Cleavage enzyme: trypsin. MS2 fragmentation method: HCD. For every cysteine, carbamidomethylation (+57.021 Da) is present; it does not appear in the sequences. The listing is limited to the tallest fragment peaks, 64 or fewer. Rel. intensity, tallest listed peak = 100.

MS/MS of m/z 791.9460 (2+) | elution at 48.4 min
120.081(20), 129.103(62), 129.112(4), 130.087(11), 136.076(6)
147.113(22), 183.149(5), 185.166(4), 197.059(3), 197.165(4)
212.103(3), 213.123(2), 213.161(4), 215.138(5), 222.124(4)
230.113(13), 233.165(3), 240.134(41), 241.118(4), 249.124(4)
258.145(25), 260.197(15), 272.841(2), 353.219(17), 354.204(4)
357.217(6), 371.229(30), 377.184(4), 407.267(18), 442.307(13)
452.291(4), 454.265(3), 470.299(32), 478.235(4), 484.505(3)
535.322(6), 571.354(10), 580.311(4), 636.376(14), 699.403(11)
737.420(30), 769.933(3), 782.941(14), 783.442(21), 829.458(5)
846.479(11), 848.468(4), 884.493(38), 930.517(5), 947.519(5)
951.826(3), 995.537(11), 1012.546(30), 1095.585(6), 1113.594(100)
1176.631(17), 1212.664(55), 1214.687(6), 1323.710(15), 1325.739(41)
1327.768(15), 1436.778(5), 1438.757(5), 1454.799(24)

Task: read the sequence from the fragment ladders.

The precursor's neutral mass is 1581.877 Da, given m/z 791.9460 and charge 2+.

y ions, from the C-terminus, starting at water plus a proton (19.018):
y1 147.113: +128.095 = K
y2 260.197: +113.084 = L/I
y3 407.267: +147.070 = F
y4 535.322: +128.055 = Q
y5 636.376: +101.054 = T
y6 737.420: +101.044 = T
y7 884.493: +147.073 = F
y8 1012.546: +128.053 = Q
y9 1113.594: +101.048 = T
y10 1212.664: +99.070 = V
y11 1325.739: +113.075 = L/I
y12 1454.799: +129.060 = E
From the final y ion to the whole peptide (MH+): 128.09 = K

We read the b series from the N-terminus, starting from a proton (1.007):
b2 258.145: +257.138 = maybe E + K, or R + T; order not shown
b3 371.229: +113.084 = L/I
b4 470.299: +99.070 = V
b5 571.354: +101.055 = T
b6 699.403: +128.049 = Q
b7 846.479: +147.076 = F
b8 947.519: +101.040 = T
b10 1176.631: +229.112 = maybe Q + T; order not shown
b11 1323.710: +147.079 = F
b12 1436.778: +113.068 = L/I
From the final b ion to the full peptide (MH+, water subtracted): 128.10 = K

matched_peptide = KEIVTQFTTQFLK; calculated_mass = 1581.877 Da. The steps do not tell L from I, so the letters chosen there are not shown by the ladders.

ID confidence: near certain, 99%
Interpreted peaks:
immonium F: 120.081
y1-H2O: 129.103
y1-NH3: 130.087
y1: 147.113
int IV-CO: 185.166
int TQ-H2O: 212.103
int IV: 213.161
int TQ: 230.113
b2-H2O: 240.134
b2-NH3: 241.118
int FT: 249.124
b2: 258.145
y2: 260.197
b3-H2O: 353.219
b3-NH3: 354.204
b3: 371.229
int TQF: 377.184
y3: 407.267
b4-H2O: 452.291
b4: 470.299
y4: 535.322
b5: 571.354
b10-NH3^2+: 580.311
y5: 636.376
b6: 699.403
y6: 737.420
p-H2O^2+: 782.941
p-NH3^2+: 783.442
b7-NH3: 829.458
b7: 846.479
y7: 884.493
b8: 947.519
y8: 1012.546
y9-H2O: 1095.585
y9: 1113.594
b10: 1176.631
y10: 1212.664
b11: 1323.710
y11: 1325.739
b12: 1436.778
y12: 1454.799